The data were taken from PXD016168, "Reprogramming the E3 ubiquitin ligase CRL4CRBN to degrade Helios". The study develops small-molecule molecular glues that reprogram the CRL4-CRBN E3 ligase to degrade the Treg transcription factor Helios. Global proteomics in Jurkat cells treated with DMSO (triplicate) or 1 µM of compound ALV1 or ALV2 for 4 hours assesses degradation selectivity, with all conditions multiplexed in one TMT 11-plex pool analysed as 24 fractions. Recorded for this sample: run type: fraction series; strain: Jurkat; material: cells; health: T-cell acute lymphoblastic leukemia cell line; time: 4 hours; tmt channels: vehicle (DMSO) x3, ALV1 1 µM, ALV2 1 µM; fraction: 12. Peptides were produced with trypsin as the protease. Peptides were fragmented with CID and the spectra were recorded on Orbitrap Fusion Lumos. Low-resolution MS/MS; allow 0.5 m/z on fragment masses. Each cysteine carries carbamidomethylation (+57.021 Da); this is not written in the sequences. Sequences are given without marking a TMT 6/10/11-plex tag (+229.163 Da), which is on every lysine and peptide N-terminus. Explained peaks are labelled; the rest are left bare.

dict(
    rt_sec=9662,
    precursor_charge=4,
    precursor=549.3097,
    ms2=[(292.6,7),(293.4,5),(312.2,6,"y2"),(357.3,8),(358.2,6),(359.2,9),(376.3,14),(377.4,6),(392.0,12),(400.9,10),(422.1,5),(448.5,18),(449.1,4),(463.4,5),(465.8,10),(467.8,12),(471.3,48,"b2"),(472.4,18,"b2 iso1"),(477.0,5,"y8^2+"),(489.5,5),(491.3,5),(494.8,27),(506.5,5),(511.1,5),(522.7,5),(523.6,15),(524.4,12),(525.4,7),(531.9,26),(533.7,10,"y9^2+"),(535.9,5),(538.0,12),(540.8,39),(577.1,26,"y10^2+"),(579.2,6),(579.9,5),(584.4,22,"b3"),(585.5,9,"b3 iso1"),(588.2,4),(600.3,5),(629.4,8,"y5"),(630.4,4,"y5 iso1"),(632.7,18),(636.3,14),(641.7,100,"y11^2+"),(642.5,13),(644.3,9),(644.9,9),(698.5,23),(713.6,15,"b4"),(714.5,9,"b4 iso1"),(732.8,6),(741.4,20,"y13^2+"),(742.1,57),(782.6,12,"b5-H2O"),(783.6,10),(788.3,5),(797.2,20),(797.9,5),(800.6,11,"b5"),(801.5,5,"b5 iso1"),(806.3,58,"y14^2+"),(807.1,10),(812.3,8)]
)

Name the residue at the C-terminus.
Arginine, symbol R.

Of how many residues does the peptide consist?
It contains 17 residues.

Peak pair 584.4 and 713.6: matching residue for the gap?
A difference of 129.2 is observed; it matches glutamate (E), residue mass 129.0.

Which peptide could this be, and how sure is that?
#1 QILESIESIHSVGFLHR - 99%

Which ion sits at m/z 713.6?
m/z 713.6 is identified as b4, representing the first 4 residues (QILE), charge 1+.

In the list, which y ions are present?
y2, y5, y8, y9, y10, y11, y13 and y14.

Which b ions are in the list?
b2, b3, b4 and b5.

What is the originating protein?
Tau-tubulin kinase 2 (TTBK2, Q6IQ55), residues 124 to 140.